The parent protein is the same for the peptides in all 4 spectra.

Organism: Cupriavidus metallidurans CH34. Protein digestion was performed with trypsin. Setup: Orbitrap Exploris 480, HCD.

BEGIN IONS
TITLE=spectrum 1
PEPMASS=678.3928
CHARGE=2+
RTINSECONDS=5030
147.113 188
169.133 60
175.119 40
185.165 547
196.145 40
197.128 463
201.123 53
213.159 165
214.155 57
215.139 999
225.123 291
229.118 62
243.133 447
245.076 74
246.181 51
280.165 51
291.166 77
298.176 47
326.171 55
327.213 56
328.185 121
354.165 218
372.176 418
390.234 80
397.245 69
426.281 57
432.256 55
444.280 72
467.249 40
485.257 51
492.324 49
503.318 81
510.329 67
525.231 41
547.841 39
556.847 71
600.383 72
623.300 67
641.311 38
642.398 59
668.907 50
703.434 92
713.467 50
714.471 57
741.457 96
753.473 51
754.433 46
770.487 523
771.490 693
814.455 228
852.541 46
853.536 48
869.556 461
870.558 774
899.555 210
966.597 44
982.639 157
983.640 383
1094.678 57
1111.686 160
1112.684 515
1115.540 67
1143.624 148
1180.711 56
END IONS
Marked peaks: 147.113 = y(1), 185.165 = a(2), 213.159 = b(2), 291.166 = y(3), 328.185 = b(3), 390.234 = y(4), 503.318 = y(5), 703.434 = y(7), 899.555 = y(9), 1143.624 = y(11)
Peptide matches:
1) VIDEPVTVIVSGK - secure

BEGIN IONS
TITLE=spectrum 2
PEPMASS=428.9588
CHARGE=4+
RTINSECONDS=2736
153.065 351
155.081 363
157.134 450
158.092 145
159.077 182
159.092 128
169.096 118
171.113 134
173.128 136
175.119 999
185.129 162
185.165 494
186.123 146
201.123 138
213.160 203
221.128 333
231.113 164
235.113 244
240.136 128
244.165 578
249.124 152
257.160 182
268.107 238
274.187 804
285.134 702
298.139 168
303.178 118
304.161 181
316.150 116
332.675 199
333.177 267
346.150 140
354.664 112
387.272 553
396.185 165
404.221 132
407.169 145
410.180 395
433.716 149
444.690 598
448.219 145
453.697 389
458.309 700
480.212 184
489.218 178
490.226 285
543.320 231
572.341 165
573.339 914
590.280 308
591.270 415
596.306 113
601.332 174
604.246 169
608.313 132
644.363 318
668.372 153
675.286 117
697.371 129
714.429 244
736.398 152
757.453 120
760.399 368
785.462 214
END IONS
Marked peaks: 157.134 = AL-CO internal, 158.092 = y(1)-NH3, 159.077 = SA internal, 175.119 = y(1), 185.129 = AL internal, 185.165 = LV-CO internal, 213.160 = LV internal, 257.160 = y(2)-NH3, 274.187 = y(2), 285.134 = b(2), 346.150 = b(6)²⁺, 387.272 = y(3), 404.221 = y(7)²⁺, 407.169 = PHGD internal, 410.180 = b(7)²⁺, 444.690 = b(8)-H2O²⁺, 453.697 = b(8)²⁺, 458.309 = y(4), 480.212 = b(9)-H2O²⁺, 489.218 = b(9)²⁺, 573.339 = y(5), 736.398 = y(6)
Peptide matches:
1) FHPHGDQSAYDALVR - secure

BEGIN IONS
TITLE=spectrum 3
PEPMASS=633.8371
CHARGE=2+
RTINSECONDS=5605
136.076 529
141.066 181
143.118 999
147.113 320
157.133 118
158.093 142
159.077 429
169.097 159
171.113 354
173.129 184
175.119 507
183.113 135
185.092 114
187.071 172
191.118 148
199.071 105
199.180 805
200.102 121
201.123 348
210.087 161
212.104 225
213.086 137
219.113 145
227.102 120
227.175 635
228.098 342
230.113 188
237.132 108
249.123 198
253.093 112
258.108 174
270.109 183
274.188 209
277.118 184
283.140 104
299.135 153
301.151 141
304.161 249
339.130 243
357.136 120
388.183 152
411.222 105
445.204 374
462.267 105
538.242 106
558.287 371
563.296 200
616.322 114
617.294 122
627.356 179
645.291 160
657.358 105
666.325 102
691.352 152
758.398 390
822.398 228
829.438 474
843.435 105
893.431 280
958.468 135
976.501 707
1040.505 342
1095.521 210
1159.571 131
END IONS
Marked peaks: 158.093 = y(1)-NH3, 175.119 = y(1), 199.180 = a(2), 227.175 = b(2), 563.296 = y(5), 627.356 = y(6)-CH4SO, 691.352 = y(6), 758.398 = b(7)-NH3, 822.398 = y(7), 829.438 = y(8)-CH4SO, 893.431 = y(8), 976.501 = y(9)-CH4SO, 1040.505 = y(9)
Peptide matches:
1) ILFAMQAM(+15.99)GLR - secure

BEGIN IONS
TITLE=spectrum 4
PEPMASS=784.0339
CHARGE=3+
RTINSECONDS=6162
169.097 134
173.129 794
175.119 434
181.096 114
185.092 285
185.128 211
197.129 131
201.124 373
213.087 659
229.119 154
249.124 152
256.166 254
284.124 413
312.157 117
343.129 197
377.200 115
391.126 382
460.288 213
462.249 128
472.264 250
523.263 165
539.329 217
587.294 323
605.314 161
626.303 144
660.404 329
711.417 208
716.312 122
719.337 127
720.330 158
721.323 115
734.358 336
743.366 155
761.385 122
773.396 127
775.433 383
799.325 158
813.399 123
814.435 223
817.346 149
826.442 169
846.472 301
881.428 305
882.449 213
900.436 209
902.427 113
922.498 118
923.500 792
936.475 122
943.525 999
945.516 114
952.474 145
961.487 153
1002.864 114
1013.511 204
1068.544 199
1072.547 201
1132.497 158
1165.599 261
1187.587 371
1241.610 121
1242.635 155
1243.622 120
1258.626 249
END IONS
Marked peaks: 175.119 = y(1), 284.124 = PAD internal, 391.126 = b(3), 460.288 = y(4), 472.264 = y(9)²⁺, 660.404 = y(6), 775.433 = y(7), 799.325 = b(7)-H2O, 817.346 = b(7), 846.472 = y(8), 943.525 = y(9), 1072.547 = y(10), 1187.587 = y(11), 1241.610 = y(12)-NH3, 1258.626 = y(12)
Peptide matches:
1) M(+15.99)DQPDITFQADEPADSLTLAR - secure

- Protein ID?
  DNA topoisomerase 4 subunit A (parC, Q1LKD0).

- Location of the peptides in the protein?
  MDQPDITFQADEPADSLTLAR (1-21), ILFAMQAMGLR (54-64), FHPHGDQSAYDALVR (83-97), VIDEPVTVIVSGK (527-539).

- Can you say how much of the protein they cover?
  60 of 776 residues covered (8%).